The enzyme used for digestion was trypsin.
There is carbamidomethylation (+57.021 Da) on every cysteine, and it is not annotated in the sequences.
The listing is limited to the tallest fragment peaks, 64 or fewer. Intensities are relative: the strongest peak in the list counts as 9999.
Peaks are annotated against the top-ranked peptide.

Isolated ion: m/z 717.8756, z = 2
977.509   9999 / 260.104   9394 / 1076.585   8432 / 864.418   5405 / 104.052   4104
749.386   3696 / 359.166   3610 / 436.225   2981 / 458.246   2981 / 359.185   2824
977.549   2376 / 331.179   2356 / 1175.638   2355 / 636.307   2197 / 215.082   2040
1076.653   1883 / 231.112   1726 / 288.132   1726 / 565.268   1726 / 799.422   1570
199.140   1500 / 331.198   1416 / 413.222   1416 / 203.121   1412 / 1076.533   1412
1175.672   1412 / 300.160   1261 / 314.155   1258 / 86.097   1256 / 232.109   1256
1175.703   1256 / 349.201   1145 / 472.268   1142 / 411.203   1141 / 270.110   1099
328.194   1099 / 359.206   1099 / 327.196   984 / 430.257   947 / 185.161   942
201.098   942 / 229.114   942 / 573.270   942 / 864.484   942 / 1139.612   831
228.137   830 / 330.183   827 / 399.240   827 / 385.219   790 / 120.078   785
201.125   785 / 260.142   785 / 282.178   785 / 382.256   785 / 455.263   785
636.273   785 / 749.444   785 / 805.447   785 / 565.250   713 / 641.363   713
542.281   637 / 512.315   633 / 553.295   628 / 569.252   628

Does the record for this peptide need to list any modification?
No modifications to list.

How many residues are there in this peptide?
Peptide length = 14 residues.

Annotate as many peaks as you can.
86.097 is immonium L/I; 104.052 is immonium M; 232.109 is a3; 260.104 is b3; 260.142 is y2-H2O; 300.160 is internal-DIA; 331.179 is y3-H2O; 436.225 is y4; 458.246 is b5; 565.268 is y5; 636.307 is y6; 749.386 is y7; 864.418 is y8; 977.509 is y9; 1076.585 is y10; 1175.638 is y11

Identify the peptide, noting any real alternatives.
GAMVVIDIAESAMK
Probability correct: 99%

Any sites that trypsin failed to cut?
No.

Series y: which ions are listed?
y4, y5, y6, y7, y8, y9, y10 and y11.

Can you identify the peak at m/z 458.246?
The peak at m/z 458.246 is assigned to b5, which represents the first 5 residues (GAMVV), charge 1+.

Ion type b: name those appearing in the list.
b3 and b5.